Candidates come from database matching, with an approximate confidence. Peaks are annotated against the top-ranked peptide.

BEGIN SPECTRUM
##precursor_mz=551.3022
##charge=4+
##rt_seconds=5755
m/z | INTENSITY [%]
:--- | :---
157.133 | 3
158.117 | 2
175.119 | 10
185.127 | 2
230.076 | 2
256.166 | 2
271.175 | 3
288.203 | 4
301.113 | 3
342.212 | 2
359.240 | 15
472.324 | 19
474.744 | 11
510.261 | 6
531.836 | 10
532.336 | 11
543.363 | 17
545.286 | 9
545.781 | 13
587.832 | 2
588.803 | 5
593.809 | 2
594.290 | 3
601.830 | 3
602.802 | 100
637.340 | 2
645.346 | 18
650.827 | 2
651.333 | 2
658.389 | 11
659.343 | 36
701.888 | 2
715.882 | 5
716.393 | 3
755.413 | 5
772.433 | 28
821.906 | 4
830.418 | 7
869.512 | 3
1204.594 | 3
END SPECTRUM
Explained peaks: 175.119 is y1, 288.203 is y2, 359.240 is y3, 472.324 is y4, 543.363 is y5, 658.389 is y6, 772.433 is y7, 474.744 is b7^2, 510.261 is b8^2, 545.781 is b9^2, 1204.594 is b10, 602.802 is b10^2, 659.343 is b11^2, 715.882 is b12^2, 830.418 is b14^2, 271.175 is y2-NH3, 342.212 is y3-NH3, 755.413 is y7-NH3, 594.290 is b10-NH3^2, 650.827 is b11-NH3^2, 821.906 is b14-NH3^2, 157.133 is int. AL-CO, 185.127 is int. AL, 230.076 is int. ND, 256.166 is int. ALA, 301.113 is int. NDA, 651.333 is b11-NH3^2 13C
Likeliest peptide: DQNK[+28.0313]YK[+28.0313]DAANLLNDALAIR (prob. 80%) or another sequence or form (prob. 20%)
Neutral mass: 2201.180 Da

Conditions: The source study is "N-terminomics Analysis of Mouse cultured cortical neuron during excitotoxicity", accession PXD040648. This sample is of Mus musculus origin. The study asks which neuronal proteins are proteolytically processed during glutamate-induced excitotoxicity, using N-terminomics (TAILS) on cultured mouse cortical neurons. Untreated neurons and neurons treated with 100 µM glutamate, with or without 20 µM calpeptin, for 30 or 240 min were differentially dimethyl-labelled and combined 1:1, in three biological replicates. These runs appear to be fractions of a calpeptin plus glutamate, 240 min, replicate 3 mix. Sample details: strain: C57BL/6; material: primary cortical neurons (embryonic, 7 days in vitro); medium: neurobasal medium with B27; extract: N-terminal peptide enrichment (TAILS); fraction: fraction 2. Digestion of the proteins employed trypsin. Tandem mass spectra were obtained on LTQ Orbitrap by means of HCD fragmentation.